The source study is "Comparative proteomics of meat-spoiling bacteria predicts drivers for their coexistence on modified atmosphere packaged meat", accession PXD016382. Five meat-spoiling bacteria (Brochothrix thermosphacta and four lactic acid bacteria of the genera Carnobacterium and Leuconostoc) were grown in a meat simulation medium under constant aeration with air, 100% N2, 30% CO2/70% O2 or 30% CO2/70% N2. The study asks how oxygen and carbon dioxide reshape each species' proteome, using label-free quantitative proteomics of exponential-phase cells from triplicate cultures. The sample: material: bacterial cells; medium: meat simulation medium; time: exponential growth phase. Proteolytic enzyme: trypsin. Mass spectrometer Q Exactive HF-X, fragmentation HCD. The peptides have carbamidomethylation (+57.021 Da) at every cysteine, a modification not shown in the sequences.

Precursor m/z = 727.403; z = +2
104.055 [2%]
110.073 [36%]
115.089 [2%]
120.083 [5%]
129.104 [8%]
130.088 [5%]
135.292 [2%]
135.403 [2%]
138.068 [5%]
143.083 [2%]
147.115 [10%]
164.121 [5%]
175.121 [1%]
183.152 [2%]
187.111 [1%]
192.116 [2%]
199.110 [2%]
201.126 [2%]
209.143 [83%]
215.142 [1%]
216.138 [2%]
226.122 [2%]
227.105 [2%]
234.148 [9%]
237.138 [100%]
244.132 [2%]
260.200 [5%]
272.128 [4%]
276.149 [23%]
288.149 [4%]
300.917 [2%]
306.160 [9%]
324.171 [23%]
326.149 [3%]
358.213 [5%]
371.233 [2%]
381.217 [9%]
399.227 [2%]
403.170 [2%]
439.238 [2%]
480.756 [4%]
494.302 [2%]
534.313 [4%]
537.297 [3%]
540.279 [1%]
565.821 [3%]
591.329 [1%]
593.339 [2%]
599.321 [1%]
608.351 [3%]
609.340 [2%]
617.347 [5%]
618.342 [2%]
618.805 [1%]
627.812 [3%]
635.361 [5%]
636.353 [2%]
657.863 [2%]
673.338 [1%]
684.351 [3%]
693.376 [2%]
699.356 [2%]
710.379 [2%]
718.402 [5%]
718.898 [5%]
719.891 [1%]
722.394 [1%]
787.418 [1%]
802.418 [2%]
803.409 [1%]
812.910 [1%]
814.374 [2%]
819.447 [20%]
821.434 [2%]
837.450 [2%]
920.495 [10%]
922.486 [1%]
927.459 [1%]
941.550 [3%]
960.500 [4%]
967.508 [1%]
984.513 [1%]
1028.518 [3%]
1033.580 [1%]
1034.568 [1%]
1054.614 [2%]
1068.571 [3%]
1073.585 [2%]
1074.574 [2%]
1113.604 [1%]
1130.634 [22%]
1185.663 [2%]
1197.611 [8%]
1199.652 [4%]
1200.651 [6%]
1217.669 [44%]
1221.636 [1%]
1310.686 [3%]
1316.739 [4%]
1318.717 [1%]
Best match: HVSPITPNNLFSK
Chance of being right: 0.99
Runners-up: none
Chemical formula: C66H104N18O19
Organism: Carnobacterium maltaromaticum
Precursor neutral mass: 1452.791 Da
Order not fixed by the main ion series: none
Assigned peaks:
237.14	b(2)
209.14	a(2)
1217.67	y(11)
110.07	Imm-H
324.17	b(3)
1130.63	y(10)
819.45	y(7)
147.12	y(1)
920.50	y(8)
381.22	y(3)
234.15	y(2)
306.16	b(3)-18
129.10	y(1)-18
1200.65	y(11)-17
130.09	y(1)-17
635.36	b(6)
718.90	p-18^2 13C
617.35	b(6)-18
120.08	Imm-F
718.40	p-18^2
1316.74	y(12)
480.76	b(9)^2
960.50	b(9)
1199.65	y(11)-18
534.31	b(5)
326.15	int. PNN
608.35	y(5)
565.82	y(10)^2
537.30	b(10)^2
802.42	y(7)-17
1073.59	b(10)
439.24	int. PNNL
216.14	y(2)-18
494.30	y(4)
199.11	int. TP
399.23	int. SPIT
609.34	y(11)^2
215.14	int. IT
1113.60	y(10)-17
187.11	int. VS
1033.58	y(9)
722.39	y(6)
673.34	int. PNNLFS